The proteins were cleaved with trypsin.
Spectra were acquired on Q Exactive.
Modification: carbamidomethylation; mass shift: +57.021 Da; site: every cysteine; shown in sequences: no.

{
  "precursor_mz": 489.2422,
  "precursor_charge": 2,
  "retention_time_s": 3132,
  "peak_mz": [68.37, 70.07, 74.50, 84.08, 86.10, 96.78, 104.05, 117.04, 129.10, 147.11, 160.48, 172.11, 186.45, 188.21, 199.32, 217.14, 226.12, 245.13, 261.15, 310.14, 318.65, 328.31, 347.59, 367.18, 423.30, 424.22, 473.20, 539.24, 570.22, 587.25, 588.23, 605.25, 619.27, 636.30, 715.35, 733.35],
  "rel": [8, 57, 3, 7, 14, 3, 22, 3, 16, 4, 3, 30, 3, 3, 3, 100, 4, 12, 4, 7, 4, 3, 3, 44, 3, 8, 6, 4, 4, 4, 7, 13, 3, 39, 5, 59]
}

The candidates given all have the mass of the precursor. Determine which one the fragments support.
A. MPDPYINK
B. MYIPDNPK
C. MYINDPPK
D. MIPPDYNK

It's D: MIPPDYNK. b and y ions matched to peaks: 2 for A, 1 for B, 1 for C and 9 for D.

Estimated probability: 99%
Annotated peaks:
- 147.11: y1
- 261.15: y2
- 424.22: y3
- 539.24: y4
- 636.30: y5
- 318.65: y5 2+
- 733.35: y6
- 367.18: y6 2+
- 245.13: b2
- 129.10: y1-H2O
- 619.27: y5-NH3
- 310.14: y5-NH3 2+
- 217.14: a2
- 473.20: PPDY internal
- 587.25: PPDYN internal
- 70.07: Imm-P
- 84.08: Imm-K-NH3
- 86.10: Imm-L/I
- 104.05: Imm-M